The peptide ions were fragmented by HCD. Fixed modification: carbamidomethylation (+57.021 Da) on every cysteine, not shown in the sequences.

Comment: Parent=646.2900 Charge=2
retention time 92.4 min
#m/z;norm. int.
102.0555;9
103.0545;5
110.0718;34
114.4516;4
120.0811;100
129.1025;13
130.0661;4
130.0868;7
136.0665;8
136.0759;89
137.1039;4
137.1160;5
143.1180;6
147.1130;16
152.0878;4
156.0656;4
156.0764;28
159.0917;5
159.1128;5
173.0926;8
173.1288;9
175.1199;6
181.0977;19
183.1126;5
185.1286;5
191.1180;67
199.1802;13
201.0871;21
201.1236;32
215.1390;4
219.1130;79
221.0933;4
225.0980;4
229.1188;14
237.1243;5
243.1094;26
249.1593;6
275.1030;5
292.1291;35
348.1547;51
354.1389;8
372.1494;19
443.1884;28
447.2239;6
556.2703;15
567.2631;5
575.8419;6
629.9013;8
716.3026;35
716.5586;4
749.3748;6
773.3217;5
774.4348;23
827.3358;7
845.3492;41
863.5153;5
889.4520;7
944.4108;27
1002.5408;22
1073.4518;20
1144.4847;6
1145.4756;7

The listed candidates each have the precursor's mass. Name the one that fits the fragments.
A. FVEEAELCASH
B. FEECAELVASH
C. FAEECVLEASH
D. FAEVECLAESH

D fits best. The matched b and y ions number 4 for A, 3 for B, 9 for C and 13 for D.

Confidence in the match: 90%
Peak assignments: 120.0811 = immonium F, 219.1130 = b2, 191.1180 = a2, 348.1547 = b3, 845.3492 = y7, 716.3026 = y6, 110.0718 = immonium H, 201.1236 = internal-EV-CO, 443.1884 = y4, 156.0764 = y1, 944.4108 = y8, 243.1094 = y2, 201.0871 = internal-AE, 1073.4518 = y9, 372.1494 = y3, 556.2703 = y5, 229.1188 = internal-EV, 102.0555 = immonium E, 173.0926 = internal-AE-CO, 354.1389 = y3-H2O, 827.3358 = y7-H2O, 447.2239 = b4, 1144.4847 = y10, 185.1286 = internal-LA, 225.0980 = y2-H2O